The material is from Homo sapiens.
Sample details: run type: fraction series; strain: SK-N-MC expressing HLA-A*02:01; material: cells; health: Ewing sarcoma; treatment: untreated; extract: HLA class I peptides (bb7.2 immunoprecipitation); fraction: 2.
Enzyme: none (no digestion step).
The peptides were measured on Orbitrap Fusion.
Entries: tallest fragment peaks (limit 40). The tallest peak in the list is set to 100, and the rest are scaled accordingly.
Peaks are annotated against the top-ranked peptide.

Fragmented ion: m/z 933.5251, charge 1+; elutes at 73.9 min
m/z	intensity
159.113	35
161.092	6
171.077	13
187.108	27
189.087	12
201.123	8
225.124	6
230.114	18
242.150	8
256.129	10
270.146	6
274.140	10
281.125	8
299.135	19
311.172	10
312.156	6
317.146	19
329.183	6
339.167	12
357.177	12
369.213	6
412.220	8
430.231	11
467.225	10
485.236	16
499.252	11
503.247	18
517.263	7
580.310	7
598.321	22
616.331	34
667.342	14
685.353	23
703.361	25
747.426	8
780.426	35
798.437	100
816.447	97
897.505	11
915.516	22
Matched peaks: y7 at 747.426; b2 +SV at 187.108; b3 +S at 274.140; b5 +TQ at 503.247; b6 +L at 616.331; b7 +S at 703.361; b8 +L at 816.447; b4-18 at 357.177; b5-18 at 485.236; b6-18 at 598.321; b7-18 at 685.353; b8-18 at 798.437; a2 at 159.113; prec-18 at 915.516; int(ST-28) at 161.092; int(ST-18) at 171.077; int(ST) at 189.087; int(LS) at 201.123; int(TQ) at 230.114; int(QL) at 242.150; int(STQ-18) at 299.135; int(QLS-18) at 311.172; int(STQ) at 317.146; int(QLS) at 329.183; int(STQL) at 430.231
Possible identities:
* SVSTQLSLV: 0.99
Modified residues: none | Formula: C40H72N10O15 | Protein's organism: Homo sapiens | Residues whose order the peaks leave open: S1-V2, T4-Q5